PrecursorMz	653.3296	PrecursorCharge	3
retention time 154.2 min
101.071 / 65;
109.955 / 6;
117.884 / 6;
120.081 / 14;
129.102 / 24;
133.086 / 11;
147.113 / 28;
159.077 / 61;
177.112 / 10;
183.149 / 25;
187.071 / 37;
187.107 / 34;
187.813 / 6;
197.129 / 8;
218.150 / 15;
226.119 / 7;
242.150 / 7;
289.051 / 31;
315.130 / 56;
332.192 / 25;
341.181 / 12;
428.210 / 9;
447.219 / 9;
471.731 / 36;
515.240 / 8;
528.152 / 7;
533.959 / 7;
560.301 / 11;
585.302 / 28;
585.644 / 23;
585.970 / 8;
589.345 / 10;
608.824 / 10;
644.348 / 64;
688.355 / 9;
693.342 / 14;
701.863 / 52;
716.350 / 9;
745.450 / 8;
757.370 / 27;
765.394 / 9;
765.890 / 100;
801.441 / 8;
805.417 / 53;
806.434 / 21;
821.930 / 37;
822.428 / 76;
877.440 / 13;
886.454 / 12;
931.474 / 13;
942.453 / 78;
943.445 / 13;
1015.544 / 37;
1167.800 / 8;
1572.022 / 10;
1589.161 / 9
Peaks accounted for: y1 at 147.113; y2 at 218.150; y3 at 332.192; y4 at 447.219; y5 at 560.301; y6 at 688.355; y7 at 801.441; y10++ at 608.824; y11++ at 644.348; y12++ at 701.863; y13++ at 765.890; y14++ at 822.428; y15++ at 886.454; b2 at 187.071; b3 at 315.130; b4 at 428.210; y1-H2O at 129.102; y12-NH3++ at 693.342; y13-NH3++ at 757.370; y15-H2O++ at 877.440; a2 at 159.077; internal QL at 242.150; imm(Q) at 101.071
Candidate: DAQLQN[Deamidated]ARC[Carbamidomethyl]VLQIDNAK
ID confidence: 0.98
Formula: C80H136N26O29S | Calculated mass: 1956.9687 Da | Precursor mass error: -0.9 ppm | Matched intensity: 55% | Protein match: Keratin, type I cytoskeletal 20 (KRT20, P35900) | Organism: Homo sapiens | Neutral mass: 1956.967 Da | Order taken from the database: D1-A2, R8-V10

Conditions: Source organism: Homo sapiens. Sample conditions: material: colorectal tissue, microdissected cells (FFPE); clinical group: normal mucosa. Protease used: trypsin. Which fragmentation method? HCD.